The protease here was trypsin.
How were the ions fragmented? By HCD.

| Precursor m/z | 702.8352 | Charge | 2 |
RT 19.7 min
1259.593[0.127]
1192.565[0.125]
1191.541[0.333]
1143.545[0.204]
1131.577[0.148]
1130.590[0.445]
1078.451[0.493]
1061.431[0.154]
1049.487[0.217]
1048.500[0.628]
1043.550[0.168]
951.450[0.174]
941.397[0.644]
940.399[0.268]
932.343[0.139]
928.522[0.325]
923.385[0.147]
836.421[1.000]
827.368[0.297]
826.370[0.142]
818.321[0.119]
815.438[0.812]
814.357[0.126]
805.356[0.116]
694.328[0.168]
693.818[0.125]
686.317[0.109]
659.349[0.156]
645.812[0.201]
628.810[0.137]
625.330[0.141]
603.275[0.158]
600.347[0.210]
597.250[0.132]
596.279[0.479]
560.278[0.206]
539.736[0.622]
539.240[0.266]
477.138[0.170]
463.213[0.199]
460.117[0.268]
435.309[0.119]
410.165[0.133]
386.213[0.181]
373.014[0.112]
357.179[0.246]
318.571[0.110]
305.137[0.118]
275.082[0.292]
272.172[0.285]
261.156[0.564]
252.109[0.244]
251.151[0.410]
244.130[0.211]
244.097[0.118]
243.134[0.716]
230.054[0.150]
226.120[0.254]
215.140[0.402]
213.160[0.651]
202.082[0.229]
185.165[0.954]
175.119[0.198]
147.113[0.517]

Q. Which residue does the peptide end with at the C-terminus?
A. Arginine [R].

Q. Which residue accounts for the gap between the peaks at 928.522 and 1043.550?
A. The step is 115.028; aspartate (D) has residue mass 115.027 and matches it.

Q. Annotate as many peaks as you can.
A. 175.119: y1, 272.172: y2, 275.082: b2, 386.213: y3, 460.117: b4-17, 477.138: b4, 600.347: y5, 815.438: y7, 928.522: y8, 1043.550: y9, 1130.590: y10

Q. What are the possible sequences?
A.
#1 C[Carbamidomethyl]NSDINTTINPR, probability 99%

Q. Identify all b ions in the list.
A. b2 and b4.

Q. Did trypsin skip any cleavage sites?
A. No.